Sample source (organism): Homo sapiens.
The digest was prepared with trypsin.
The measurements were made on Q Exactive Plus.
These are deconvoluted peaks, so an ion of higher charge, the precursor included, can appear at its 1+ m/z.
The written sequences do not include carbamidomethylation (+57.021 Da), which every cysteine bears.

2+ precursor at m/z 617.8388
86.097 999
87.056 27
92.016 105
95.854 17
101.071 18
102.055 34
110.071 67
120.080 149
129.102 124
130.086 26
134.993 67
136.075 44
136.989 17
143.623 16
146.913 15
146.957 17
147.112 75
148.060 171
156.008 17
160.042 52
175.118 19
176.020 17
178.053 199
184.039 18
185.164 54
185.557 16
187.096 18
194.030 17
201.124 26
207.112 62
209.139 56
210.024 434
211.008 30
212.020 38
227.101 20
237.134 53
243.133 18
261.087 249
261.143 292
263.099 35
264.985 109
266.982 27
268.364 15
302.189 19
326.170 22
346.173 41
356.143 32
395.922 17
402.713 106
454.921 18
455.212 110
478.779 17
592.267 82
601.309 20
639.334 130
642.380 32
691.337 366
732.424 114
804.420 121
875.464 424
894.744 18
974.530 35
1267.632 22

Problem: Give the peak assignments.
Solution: 148.06 -> y1, 261.14 -> y2, 237.13 -> b2, 592.27 -> b5, 691.34 -> b6, 346.17 -> b6++, 804.42 -> b7, 402.71 -> b7++, 875.46 -> b8, 974.53 -> b9, 243.13 -> y2-H2O, 209.14 -> a2, 227.10 -> PE internal, 326.17 -> VPE internal, 356.14 -> PEE internal, 455.21 -> VPEE internal, 639.33 -> PEEVLA internal, 86.10 -> imm L/I, 102.06 -> imm E, 110.07 -> imm H

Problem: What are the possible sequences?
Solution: HVPEEVLAVLE, probability 99%

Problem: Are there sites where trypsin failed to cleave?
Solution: Count: 0.

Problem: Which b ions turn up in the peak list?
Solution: b2, b5, b6, b7, b8 and b9.